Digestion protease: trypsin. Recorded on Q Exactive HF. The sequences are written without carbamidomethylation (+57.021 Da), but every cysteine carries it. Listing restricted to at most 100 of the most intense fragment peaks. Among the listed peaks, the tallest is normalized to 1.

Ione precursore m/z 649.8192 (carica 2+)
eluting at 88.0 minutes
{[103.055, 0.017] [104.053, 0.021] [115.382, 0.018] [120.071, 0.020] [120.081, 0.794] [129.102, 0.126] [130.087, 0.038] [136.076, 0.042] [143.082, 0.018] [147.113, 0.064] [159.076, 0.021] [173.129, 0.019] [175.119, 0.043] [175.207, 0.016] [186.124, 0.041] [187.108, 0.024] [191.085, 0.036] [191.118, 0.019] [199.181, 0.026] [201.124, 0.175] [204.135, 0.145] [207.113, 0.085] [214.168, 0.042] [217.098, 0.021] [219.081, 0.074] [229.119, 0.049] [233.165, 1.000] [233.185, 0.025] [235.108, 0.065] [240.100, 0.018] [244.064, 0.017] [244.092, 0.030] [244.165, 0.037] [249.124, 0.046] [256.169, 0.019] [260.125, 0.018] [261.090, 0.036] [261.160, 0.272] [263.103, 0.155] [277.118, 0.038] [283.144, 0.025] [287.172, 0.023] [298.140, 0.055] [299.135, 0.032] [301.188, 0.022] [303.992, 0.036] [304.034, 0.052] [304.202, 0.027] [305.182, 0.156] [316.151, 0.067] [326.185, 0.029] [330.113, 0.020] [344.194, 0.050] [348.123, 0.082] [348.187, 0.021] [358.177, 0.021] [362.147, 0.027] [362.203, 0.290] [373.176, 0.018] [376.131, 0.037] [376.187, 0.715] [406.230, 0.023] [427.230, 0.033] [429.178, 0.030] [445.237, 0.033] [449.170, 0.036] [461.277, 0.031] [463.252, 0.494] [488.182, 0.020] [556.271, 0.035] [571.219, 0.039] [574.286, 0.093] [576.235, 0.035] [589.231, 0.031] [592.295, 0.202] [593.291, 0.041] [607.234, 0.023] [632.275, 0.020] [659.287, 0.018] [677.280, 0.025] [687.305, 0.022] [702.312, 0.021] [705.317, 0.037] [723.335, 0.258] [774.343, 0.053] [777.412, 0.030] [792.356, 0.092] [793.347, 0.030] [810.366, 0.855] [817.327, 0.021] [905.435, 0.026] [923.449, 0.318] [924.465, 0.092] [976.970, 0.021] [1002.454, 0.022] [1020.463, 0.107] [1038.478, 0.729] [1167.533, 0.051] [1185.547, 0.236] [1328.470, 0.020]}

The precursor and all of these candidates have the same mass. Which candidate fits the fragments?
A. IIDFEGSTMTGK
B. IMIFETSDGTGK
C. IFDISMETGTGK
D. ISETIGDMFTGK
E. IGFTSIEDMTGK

Chosen: C (IFDISMETGTGK).

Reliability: very strong, 99%
Labelled peaks: 147.113 -> y1 +K; 204.135 -> y2 +G; 305.182 -> y3 +T; 362.203 -> y4 +G; 463.252 -> y5 +T; 592.295 -> y6 +E; 723.335 -> y7 +M; 810.366 -> y8 +S; 923.449 -> y9 +I; 1038.478 -> y10 +D; 1185.547 -> y11 +F; 261.160 -> b2 +IF; 376.187 -> b3 +D; 129.102 -> y1-H2O; 130.087 -> y1-NH3; 186.124 -> y2-H2O; 187.108 -> y2-NH3; 287.172 -> y3-H2O; 344.194 -> y4-H2O; 445.237 -> y5-H2O; 574.286 -> y6-H2O; 705.317 -> y7-H2O; 792.356 -> y8-H2O; 793.347 -> y8-NH3; 905.435 -> y9-H2O; 1020.463 -> y10-H2O; 1167.533 -> y11-H2O; 358.177 -> b3-H2O; 233.165 -> a2; 159.076 -> internal TG; 173.129 -> internal IS-CO; 191.085 -> internal SM-CO; 201.124 -> internal IS; 219.081 -> internal SM; 229.119 -> internal DI; 235.108 -> internal FD-CO; 260.125 -> internal TGT; 261.090 -> internal ME; 263.103 -> internal FD; 298.140 -> internal DIS-H2O; 316.151 -> internal DIS; 330.113 -> internal SME-H2O; 348.123 -> internal SME; 449.170 -> internal SMET; 104.053 -> immonium M; 120.081 -> immonium F